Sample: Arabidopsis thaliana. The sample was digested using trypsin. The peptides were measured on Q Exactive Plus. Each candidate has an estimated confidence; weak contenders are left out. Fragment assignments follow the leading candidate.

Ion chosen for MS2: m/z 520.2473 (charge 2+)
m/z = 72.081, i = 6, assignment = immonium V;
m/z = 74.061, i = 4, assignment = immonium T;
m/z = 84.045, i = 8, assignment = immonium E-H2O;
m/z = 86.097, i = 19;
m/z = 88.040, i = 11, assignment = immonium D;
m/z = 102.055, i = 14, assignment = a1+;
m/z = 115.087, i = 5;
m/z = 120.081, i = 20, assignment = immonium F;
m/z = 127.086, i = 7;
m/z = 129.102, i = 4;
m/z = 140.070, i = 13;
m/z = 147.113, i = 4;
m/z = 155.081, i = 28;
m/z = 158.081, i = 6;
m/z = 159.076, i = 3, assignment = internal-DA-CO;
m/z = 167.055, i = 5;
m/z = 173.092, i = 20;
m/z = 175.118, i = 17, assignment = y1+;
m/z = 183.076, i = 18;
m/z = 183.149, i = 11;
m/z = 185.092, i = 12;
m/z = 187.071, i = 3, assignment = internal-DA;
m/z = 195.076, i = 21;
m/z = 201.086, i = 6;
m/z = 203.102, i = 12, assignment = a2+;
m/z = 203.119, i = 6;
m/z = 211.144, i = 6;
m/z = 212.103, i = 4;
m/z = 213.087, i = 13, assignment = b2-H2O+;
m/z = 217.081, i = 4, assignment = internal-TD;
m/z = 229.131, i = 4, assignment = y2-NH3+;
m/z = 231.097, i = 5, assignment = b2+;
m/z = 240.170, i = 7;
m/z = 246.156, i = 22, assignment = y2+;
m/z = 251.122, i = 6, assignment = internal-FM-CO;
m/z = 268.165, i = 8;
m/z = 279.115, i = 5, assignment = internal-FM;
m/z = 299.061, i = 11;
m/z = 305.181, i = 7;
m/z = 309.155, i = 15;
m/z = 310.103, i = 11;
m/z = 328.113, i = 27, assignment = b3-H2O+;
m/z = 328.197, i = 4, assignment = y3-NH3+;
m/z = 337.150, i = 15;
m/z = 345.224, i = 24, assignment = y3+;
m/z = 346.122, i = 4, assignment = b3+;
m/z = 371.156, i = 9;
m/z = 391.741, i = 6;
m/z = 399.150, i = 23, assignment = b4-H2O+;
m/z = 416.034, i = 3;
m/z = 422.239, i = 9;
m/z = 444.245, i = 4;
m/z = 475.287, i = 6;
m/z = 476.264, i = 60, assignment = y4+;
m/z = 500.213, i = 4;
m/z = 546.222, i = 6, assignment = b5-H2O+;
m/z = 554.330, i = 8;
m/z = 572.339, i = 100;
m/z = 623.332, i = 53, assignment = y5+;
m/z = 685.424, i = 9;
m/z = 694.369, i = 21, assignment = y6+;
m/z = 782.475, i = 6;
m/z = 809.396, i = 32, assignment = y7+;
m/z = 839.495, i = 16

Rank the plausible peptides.
#1 ETDAFMVAR (near certain)
Further peaks fit a co-eluting peptide: EAGPLPGLGTK (2+), giving y1+ 147.11, b2+ 201.09, y3+ 305.18, y5+ 475.29, y6+ 572.34, y7+ 685.42, y8+ 782.48, y9+ 839.50